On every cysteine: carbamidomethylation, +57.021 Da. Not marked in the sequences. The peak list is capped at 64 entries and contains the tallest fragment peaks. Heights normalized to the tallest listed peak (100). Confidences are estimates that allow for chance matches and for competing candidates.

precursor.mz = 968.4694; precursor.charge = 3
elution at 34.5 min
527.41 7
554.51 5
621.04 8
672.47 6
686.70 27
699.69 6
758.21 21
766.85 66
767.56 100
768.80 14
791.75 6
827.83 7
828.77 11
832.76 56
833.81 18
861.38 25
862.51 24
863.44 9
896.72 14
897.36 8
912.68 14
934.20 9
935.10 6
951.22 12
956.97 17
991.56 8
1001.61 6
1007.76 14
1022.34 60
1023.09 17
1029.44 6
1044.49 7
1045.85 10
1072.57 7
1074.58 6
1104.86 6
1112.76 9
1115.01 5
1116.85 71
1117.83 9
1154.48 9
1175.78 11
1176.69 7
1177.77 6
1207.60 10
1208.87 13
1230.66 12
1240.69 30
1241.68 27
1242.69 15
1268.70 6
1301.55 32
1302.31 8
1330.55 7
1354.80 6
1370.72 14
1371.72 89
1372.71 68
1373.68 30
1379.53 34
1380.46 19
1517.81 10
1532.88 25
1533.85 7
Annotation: y8+ at 861.38; y10+ at 1074.58; y14+ at 1532.88; y14++ at 766.85; y15++ at 832.76; y16++ at 896.72; b6+ at 554.51; b11+ at 1112.76; b12+ at 1240.69; b13+ at 1371.72; b13++ at 686.70; b15++ at 791.75; b19++ at 1022.34; b24++ at 1301.55; b26++ at 1379.53; y6-NH3+ at 672.47; y18-H2O++ at 1001.61; y22-H2O++ at 1230.66; y21++ or y11+ at 1175.78; b12+ iso1 at 1241.68; b13+ iso1 at 1372.71; y14+ iso1 at 1533.85
Candidates, best first:
#1 LAALGQNDTDLQMPIM(+15.99)TNVGDEAWGVK, 90%
Modifications: oxidation on M16
Chemical formula: C124H199N33O43S2
Theoretical neutral mass: 2902.3841 Da
Error: +0.8 ppm
Intensity explained: 50%
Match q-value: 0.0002
Precursor neutral mass: 2902.386 Da
Order not fixed by the main ion series: L1-Q6, N7-L11, P14-I15, M16-T17, N18-V19, G20-W24, G25-V26

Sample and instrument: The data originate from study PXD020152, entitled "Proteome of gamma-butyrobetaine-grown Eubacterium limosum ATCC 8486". The sample originates from Eubacterium limosum. The sample: strain: ATCC 8486; genome: CP019962.1; material: cells; treatment: gamma-butyrobetaine as growth substrate; dose: 50 mM; medium: defined anaerobic low salt medium. Peptides were produced with trypsin as the protease. Which instrument? Orbitrap Fusion. Low-resolution MS/MS; allow 0.5 m/z on fragment masses.